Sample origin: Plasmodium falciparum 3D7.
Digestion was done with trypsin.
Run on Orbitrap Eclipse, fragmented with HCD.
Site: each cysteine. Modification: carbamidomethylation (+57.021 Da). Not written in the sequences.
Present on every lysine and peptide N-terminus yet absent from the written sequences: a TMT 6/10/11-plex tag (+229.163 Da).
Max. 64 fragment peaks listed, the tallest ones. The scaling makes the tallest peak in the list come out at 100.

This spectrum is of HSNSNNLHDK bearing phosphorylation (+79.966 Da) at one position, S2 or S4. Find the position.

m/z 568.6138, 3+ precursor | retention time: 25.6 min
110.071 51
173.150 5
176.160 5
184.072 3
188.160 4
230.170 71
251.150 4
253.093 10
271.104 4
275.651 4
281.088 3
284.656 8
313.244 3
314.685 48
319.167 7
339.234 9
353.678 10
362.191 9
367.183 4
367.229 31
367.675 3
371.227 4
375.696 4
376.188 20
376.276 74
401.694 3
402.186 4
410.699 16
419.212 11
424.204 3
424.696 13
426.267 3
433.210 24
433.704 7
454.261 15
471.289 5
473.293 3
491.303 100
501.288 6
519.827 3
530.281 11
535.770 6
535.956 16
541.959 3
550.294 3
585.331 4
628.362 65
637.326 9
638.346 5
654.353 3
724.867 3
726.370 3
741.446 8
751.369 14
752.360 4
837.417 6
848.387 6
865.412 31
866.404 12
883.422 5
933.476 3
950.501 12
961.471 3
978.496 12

The modification must be on S4, not on S2, to fit b(3)^2 at 284.656 and b(2) at 454.261. The site turns out to be S4: HSNS[Phospho]NNLHDK.

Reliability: 95%
Interpreted peaks:
110.071 → imm. H
230.170 → tag ion
251.150 → int(LH)
253.093 → int(HD)
275.651 → b(3)-H2O^2
284.656 → b(3)^2
314.685 → y(3)^2
319.167 → b(4)-H3PO4^2
339.234 → a(1)
367.229 → b(1)
371.227 → y(4)^2
376.188 → b(5)-H3PO4^2
376.276 → y(1)
426.267 → a(2)
433.210 → b(6)-H3PO4^2
454.261 → b(2)
473.293 → y(2)-H2O
491.303 → y(2)
535.956 → p-H3PO4^3
550.294 → b(3)-H2O
628.362 → y(3)
637.326 → b(4)-H3PO4
741.446 → y(4)
751.369 → b(5)-H3PO4
865.412 → b(6)-H3PO4
978.496 → b(7)-H3PO4